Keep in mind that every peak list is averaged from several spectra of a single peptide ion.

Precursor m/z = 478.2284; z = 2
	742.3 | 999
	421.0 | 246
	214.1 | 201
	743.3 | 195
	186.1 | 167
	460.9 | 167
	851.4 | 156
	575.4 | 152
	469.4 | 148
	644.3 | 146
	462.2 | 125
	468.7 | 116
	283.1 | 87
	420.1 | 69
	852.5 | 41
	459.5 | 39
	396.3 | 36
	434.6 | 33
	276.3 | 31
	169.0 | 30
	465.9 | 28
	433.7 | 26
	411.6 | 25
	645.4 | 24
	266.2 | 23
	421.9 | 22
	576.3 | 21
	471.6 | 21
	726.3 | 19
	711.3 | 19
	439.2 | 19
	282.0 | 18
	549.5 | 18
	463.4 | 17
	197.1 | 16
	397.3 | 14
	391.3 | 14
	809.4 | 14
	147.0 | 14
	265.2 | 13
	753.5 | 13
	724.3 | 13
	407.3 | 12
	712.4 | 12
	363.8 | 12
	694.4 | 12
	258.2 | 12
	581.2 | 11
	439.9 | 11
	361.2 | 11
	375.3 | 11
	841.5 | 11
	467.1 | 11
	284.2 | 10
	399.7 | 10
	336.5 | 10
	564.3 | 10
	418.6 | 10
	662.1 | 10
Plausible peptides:
* NVS[Phospho]LSVEK [highly likely]
Calculated monoisotopic mass: 954.4423 Da; Share of listed intensity explained: 62%
Peaks accounted for:
y6	742.3
b2	214.1
y6 isotope	743.3
a2	186.1
y5	575.4
p-H2O^2	469.4
y6-H3PO4	644.3
y4	462.2
b3-H3PO4	283.1
b4-H3PO4	396.3
y2	276.3
y6-H3PO4 isotope	645.4
y5 isotope	576.3
y4 isotope	463.4

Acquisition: Sampled organism(s): Plasmodium falciparum. These are CID spectra. Fragment masses are of low resolution, good to about 0.5 m/z.